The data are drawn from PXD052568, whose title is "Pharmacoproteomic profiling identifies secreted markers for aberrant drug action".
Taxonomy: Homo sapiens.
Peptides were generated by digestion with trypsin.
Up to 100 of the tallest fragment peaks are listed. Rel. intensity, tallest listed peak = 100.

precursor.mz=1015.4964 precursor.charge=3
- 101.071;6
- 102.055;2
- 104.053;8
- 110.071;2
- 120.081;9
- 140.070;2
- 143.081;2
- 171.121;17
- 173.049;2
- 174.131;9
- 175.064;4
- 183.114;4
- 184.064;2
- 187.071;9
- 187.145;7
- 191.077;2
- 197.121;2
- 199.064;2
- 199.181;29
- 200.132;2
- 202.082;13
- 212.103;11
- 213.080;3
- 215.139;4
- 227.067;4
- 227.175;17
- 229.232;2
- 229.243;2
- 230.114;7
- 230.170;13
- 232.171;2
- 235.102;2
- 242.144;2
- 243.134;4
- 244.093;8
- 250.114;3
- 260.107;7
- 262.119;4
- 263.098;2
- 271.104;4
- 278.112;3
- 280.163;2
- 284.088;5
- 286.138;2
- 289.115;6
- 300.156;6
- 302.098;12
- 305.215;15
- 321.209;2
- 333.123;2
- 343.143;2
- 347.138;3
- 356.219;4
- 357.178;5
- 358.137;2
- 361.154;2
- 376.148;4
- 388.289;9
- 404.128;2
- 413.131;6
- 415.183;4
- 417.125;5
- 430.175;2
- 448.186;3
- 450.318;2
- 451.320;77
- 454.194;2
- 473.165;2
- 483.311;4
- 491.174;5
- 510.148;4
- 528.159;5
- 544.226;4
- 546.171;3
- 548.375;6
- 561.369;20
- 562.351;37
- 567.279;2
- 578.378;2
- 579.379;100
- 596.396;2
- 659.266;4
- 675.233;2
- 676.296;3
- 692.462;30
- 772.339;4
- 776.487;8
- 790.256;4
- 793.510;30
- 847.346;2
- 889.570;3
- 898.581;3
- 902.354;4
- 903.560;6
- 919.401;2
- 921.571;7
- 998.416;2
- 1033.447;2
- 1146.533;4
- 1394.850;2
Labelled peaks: Q immonium (101.071), E immonium (102.055), M immonium (104.053), F immonium (120.081), int. GE (187.071), int. TI-CO (187.145), a(2) (199.181), int. SN (202.082), int. QT-H2O (212.103), int. TI (215.139), b(2) (227.175), int. QT (230.114), int. LE (243.134), int. GDA (244.093), int. MQ (260.107), int. FN (262.119), int. SSN-H2O (271.104), int. EDG-H2O (284.088), int. LGD (286.138), int. SSN (289.115), int. DAL (300.156), int. EDG (302.098), cleaved tag (305.215), int. NSM (333.123), int. MQT-H2O (343.143), int. SMQ (347.138), b(3) (356.219), int. LGDA (357.178), int. MQT (361.154), int. SSNS (376.148), int. LEDG (415.183), int. DGED (417.125), int. SMQT (448.186), y(1) (451.320), y(2)-H2O (561.369), y(2)-NH3 (562.351), y(2) (579.379), y(3) (692.462), b(7) (772.339), y(4)-NH3 (776.487), y(4) (793.510), y(5)-H2O (903.560), b(8) (919.401), y(5) (921.571), b(9) (1033.447), b(10) (1146.533)
Putative peptide: LLEDGEDFNLGDALDSSNSMQTIQK(+304.21), probability 90%
PTMs: a TMTpro tag on K25 | Calculated monoisotopic mass: 3043.4617 Da | Explained intensity: 75% | Bonds covered: 11 of 24 | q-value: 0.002 | Order taken from the database: D4-D7, G11-M20